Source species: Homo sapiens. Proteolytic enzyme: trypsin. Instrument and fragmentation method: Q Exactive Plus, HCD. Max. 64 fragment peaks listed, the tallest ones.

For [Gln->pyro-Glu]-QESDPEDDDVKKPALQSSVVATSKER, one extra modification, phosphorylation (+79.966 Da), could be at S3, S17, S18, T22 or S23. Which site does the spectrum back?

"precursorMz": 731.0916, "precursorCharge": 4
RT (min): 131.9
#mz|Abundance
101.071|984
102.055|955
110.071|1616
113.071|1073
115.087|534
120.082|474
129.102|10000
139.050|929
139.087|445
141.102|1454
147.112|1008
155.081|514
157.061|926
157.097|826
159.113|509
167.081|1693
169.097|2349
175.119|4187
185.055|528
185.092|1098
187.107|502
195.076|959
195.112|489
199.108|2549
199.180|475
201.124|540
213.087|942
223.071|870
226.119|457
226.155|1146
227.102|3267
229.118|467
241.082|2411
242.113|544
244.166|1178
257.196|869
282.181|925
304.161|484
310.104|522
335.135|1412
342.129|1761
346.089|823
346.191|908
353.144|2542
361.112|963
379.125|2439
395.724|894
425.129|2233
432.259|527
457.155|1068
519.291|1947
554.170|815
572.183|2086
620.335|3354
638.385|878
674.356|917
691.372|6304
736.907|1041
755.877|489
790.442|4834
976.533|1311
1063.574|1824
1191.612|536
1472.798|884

S3 is the site: [Gln->pyro-Glu]-QES[Phospho]DPEDDDVKKPALQSSVVATSKER. Putting the modification on S3 matches y14²⁺ at 736.907, y10 at 1063.574 and y14 at 1472.798; putting it on S17 does not. The modification must be on S3, not on S18, to fit y14²⁺ at 736.907, y9 at 976.533 and y10 at 1063.574. y5 at 620.335, y6 at 691.372 and y7 at 790.442 can be matched with the modification on S3, but not with it on T22.

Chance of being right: 99%
Peak identities: immonium Q = 101.071; immonium E = 102.055; y1 = 175.119; a2 = 213.087; b2-H2O = 223.071; b2 = 241.082; int PAL = 282.181; y2 = 304.161; b3-H3PO4 = 310.104; int DPE = 342.129; int DDD = 346.089; y6²⁺ = 346.191; y7²⁺ = 395.724; b4-H3PO4 = 425.129; y3 = 432.259; int DPED = 457.155; y4 = 519.291; int PEDDD = 572.183; y5 = 620.335; y6 = 691.372; y14²⁺ = 736.907; y7 = 790.442; y9 = 976.533; y10 = 1063.574; y14 = 1472.798